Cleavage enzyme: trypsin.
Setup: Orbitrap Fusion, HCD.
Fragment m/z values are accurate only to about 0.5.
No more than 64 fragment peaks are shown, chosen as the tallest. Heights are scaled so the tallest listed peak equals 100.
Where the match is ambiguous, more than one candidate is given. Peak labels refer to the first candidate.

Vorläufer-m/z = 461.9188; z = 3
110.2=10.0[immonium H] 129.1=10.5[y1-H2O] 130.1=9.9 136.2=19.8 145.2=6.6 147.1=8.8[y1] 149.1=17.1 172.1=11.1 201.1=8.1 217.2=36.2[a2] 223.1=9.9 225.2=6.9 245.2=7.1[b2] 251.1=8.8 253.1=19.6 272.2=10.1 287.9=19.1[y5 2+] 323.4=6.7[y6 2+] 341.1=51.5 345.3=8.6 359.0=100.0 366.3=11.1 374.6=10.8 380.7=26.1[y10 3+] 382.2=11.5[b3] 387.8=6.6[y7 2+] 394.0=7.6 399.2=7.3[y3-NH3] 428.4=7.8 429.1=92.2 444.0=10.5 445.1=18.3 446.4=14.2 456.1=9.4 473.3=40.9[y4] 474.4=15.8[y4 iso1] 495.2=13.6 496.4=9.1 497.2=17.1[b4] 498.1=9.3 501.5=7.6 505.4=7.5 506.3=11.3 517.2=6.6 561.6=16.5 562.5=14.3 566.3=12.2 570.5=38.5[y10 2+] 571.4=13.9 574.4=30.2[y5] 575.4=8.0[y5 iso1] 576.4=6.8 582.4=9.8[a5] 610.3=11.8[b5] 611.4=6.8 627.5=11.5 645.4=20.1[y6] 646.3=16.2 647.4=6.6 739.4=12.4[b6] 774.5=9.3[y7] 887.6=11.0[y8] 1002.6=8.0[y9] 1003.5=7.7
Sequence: MIHDLEATGIRK (very strong, 99%)
Modifications: none
Molecular formula: C59H102N18O18S
Precursor mass error: +0.4 ppm
Share of listed intensity explained: 37%
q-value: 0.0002
Neutral mass: 1382.735 Da